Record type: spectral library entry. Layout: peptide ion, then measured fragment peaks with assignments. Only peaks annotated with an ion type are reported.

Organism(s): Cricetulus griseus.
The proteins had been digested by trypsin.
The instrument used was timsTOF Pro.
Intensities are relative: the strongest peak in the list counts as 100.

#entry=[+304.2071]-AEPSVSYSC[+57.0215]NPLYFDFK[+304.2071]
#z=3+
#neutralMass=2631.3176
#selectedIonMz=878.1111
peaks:
(1038.541,12)(b7+)  (1023.546,34)(y5+)
(875.479,14)(b6+)  (860.481,55)(y4+)
(857.475,33)(b6-H2O+)  (847.487,12)(a6+)
(788.446,40)(b5+)  (713.415,30)(y3+)
(689.376,11)(b4+)  (598.388,30)(y2+)
(451.320,12)(y1+)  (136.077,100)(Imm-Y)
//
How sure: high, 99%